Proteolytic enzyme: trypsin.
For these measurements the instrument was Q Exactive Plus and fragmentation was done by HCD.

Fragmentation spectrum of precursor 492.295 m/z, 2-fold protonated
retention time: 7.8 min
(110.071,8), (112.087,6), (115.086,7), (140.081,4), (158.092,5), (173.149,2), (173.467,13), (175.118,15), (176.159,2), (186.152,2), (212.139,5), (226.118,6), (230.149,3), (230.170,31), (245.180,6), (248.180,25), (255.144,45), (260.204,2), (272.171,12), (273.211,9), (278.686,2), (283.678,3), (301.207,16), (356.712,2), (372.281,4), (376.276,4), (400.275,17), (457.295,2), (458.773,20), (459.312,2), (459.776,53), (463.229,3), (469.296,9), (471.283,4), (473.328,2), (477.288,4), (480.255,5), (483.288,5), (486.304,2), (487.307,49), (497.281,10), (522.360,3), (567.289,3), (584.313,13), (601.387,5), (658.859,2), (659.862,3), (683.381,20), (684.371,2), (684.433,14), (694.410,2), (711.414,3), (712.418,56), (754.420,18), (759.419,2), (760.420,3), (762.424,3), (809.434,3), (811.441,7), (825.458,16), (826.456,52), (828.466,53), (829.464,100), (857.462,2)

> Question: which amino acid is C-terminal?
Arginine, written R.

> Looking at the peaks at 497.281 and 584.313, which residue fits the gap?
Gap of 87.032 observed, consistent with residue mass 87.032 for serine (S).

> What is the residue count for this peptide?
Residue count: 7.

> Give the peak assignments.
{"175.118": "y1+ +R", "272.171": "y2+ +P", "497.281": "y4+ +PQ", "584.313": "y5+ +S", "683.381": "y6+ +V", "301.207": "b1+ +[TMT6plex]-A", "400.275": "b2+ +V", "487.307": "b3+ +S", "712.418": "b5+ +PQ", "158.092": "y1-NH3+", "255.144": "y2-NH3+", "480.255": "y4-NH3+", "567.289": "y5-NH3+", "469.296": "b3-H2O+", "694.410": "b5-H2O+", "273.211": "a1+", "372.281": "a2+", "459.312": "a3+", "483.288": "precursor-H2O++", "112.087": "imm. R-NH3", "230.170": "cleaved tag"}

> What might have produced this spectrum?
[TMT6plex]-AVSPQPR - 98%

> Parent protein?
Uncharacterized protein (CTHT_0014030, G0S1L5, Chaetomium thermophilum), residues 60 to 66.

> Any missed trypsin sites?
No missed cleavages.